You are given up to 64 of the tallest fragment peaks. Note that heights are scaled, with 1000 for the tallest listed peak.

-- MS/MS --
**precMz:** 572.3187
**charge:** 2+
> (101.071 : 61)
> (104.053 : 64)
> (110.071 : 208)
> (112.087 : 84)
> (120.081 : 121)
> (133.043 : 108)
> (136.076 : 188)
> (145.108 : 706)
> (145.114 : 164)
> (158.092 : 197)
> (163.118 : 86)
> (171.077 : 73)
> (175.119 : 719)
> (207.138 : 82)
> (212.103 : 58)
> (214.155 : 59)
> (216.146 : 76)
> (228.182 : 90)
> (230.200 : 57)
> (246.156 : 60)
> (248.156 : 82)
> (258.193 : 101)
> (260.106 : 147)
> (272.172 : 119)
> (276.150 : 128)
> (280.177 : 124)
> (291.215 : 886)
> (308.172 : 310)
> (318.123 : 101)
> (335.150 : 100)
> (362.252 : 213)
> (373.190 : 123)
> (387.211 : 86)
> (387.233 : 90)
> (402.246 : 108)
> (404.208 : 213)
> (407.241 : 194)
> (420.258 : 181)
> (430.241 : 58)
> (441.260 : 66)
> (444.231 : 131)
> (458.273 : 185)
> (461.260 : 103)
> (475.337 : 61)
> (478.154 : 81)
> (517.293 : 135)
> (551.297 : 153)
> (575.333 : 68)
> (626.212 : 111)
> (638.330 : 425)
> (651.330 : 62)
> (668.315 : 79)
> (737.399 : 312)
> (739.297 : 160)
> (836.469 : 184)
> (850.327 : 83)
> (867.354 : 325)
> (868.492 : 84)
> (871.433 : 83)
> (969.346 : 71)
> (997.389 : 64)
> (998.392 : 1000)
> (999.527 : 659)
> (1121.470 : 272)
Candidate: (+144.10)-YVVSMEK(+144.10)
Posterior probability: 0.99
Theoretical neutral mass: 1142.6249 Da
Precursor error: -1.8 ppm
Explained intensity: 34%
Cleavages seen: 6 of 6
Protein match: Hydrocephalus-inducing protein (Hydin, Q80W93)
Residues: 2857-2863
Taxon: Mus musculus
Fragment annotation:
y1	291.215
intact tag	145.108
y4	638.330
y5	737.399
b1	308.172
b2	407.241
immonium Y	136.076
y6	836.469
y2	420.258
y3	551.297
a1	280.177
y2-H2O	402.246
b4-H2O	575.333
immonium M	104.053

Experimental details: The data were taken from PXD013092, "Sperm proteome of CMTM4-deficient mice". Sampled organism(s): Mus musculus. Sample details: material: sperm; itraq mix: Cmtm4 knockout and wild type. Digestion was done with trypsin. The instrument used was Q Exactive.